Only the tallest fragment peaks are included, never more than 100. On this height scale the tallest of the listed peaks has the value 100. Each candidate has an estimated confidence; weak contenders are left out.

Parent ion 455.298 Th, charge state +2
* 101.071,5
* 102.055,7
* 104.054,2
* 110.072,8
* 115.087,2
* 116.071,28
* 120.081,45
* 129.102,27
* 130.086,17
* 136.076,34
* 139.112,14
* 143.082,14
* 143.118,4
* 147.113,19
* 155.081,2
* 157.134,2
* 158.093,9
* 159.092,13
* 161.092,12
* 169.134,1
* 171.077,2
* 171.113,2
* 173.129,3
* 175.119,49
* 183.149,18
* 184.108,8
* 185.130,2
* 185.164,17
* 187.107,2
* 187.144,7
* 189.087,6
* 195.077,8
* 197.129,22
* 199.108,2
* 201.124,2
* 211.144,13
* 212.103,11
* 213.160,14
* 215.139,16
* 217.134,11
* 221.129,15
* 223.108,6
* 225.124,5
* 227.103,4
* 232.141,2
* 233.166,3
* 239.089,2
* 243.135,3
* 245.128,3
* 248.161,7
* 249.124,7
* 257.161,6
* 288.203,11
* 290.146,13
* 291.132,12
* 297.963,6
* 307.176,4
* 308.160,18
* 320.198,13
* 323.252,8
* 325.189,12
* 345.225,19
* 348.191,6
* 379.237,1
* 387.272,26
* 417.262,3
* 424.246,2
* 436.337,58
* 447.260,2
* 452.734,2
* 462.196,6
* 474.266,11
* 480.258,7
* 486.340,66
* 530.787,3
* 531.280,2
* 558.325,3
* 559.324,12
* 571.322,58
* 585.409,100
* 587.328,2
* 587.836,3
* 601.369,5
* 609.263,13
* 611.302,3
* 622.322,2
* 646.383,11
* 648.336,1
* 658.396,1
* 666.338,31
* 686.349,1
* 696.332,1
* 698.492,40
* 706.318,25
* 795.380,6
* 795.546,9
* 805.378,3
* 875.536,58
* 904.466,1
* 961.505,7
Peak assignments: 175.119 (y1 +R) | 387.272 (y3 +LV) | 486.340 (y4 +V) | 585.409 (y5 +V) | 698.492 (y6 +L) | 795.546 (y7 +P) | 212.103 (b2 +NP) | 325.189 (b3 +L) | 158.093 (y1-NH3) | 257.161 (y2-NH3) | 195.077 (b2-NH3) | 307.176 (b3-H2O) | 308.160 (b3-NH3) | 184.108 (a2)
Candidate: NPLVVLVR, 99%
Mods: none; Elemental formula: C42H76N12O10; Cleavages seen: 6 of 7; Protein: FHA domain-containing protein (Tb07.15M23.200, Q57Y68); Species: Trypanosoma brucei; Residues the ladder does not order: L6-V7

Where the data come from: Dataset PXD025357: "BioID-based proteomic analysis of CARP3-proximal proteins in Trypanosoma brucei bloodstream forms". Species sampled: Trypanosoma brucei. Sample conditions: material: cells; time: bloodstream form. Cleavage enzyme: trypsin. Instrument | Q Exactive. Charge deconvolution was applied to those fragments whose charge was readable.